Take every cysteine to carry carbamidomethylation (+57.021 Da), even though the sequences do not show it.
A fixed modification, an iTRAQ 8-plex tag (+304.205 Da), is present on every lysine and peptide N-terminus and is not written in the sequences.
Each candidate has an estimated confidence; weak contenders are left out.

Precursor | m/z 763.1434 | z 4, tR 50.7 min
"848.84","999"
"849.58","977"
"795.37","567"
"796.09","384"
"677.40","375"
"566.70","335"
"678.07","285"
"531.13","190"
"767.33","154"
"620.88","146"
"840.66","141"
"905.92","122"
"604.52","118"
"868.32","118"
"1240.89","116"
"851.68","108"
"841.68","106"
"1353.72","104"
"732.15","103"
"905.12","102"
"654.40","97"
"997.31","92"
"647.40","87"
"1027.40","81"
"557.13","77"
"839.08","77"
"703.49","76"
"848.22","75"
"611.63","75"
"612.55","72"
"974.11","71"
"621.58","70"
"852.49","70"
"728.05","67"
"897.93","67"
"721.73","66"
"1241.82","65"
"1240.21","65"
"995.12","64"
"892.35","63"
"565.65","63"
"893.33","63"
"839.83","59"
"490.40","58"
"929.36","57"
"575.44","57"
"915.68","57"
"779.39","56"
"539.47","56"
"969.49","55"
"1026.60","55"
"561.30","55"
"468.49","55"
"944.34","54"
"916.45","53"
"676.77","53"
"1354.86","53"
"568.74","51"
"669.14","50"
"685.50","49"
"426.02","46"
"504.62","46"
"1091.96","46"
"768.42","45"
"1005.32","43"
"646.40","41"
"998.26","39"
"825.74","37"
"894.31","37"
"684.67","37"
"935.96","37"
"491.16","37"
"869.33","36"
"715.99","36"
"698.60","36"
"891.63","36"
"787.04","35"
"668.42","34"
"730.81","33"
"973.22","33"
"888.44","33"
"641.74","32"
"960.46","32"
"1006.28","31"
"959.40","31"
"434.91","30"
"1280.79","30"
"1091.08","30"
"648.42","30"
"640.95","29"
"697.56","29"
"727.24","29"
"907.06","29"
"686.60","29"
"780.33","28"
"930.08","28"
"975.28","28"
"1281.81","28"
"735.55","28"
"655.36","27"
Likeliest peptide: YADLTEDQLP(ox)SCESLKDTIAR
Assignment confidence: 50%
Not ruled out: n/a
Annotated peaks: 566.70: y12+++; 575.44: y5; 604.52: y8++; 620.88: b8++; 654.40: b3; 655.36: b3 M+1; 677.40: b9++; 767.33: b4; 768.42: b4 M+1; 848.84: y12++; 868.32: b5; 869.33: b5 M+1; 905.92: y13++; 997.31: b6; 998.26: b6 M+1; 1027.40: y15++; 1353.72: b9; 1354.86: b9 M+1

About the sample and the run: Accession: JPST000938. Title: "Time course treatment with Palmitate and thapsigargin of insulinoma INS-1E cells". Species of origin: Rattus rattus. Cleavage enzyme: trypsin. Instrument: LTQ Orbitrap Velos, CID. Low-resolution MS/MS; allow 0.5 m/z on fragment masses.